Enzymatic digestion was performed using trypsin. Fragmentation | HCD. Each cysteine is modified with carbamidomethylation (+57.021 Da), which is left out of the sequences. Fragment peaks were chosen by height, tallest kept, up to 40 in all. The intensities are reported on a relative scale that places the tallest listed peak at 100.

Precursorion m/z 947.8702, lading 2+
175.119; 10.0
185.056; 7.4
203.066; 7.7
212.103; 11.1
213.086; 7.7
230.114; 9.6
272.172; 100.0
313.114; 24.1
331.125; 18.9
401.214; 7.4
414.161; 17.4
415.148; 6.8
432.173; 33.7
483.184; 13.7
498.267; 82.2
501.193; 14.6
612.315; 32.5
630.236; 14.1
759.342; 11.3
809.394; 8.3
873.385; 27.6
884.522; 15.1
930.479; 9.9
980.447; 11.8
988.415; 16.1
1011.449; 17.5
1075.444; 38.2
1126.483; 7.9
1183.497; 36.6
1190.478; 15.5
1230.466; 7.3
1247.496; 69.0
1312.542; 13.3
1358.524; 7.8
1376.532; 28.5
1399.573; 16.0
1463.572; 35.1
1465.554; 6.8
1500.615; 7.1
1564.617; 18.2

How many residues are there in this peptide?
17 residues in total.

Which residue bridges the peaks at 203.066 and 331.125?
Observed difference: 128.059. Matching residue: glutamine (Q). Residue mass: 128.059.

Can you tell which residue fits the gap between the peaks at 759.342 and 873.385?
That is a gap of 114.043, so it matches asparagine (N) (residue mass 114.043).

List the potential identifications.
DSQTSEGDSDNM[+15.9949]NPEPR
Conf.: high, 99%

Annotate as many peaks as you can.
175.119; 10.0 [y1]
185.056; 7.4 [b2-H2O]
203.066; 7.7 [b2]
212.103; 11.1 [int NP]
213.086; 7.7 [unassigned]
230.114; 9.6 [int QT]
272.172; 100.0 [y2]
313.114; 24.1 [b3-H2O]
331.125; 18.9 [b3]
401.214; 7.4 [y3]
414.161; 17.4 [b4-H2O]
415.148; 6.8 [b4-NH3]
432.173; 33.7 [b4]
483.184; 13.7 [unassigned]
498.267; 82.2 [y4]
501.193; 14.6 [b5-H2O]
612.315; 32.5 [y5]
630.236; 14.1 [b6-H2O]
759.342; 11.3 [y6]
809.394; 8.3 [y7-CH4SO]
873.385; 27.6 [y7]
884.522; 15.1 [unassigned]
930.479; 9.9 [unassigned]
980.447; 11.8 [unassigned]
988.415; 16.1 [y8]
1011.449; 17.5 [y9-CH4SO]
1075.444; 38.2 [y9]
1126.483; 7.9 [y10-CH4SO]
1183.497; 36.6 [y11-CH4SO]
1190.478; 15.5 [y10]
1230.466; 7.3 [y11-NH3]
1247.496; 69.0 [y11]
1312.542; 13.3 [y12-CH4SO]
1358.524; 7.8 [y12-H2O]
1376.532; 28.5 [y12]
1399.573; 16.0 [y13-CH4SO]
1463.572; 35.1 [y13]
1465.554; 6.8 [unassigned]
1500.615; 7.1 [y14-CH4SO]
1564.617; 18.2 [y14]

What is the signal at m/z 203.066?
m/z 203.066 is identified as b2, representing the first 2 residues (DS), charge 1+.

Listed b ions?
b2, b3 and b4.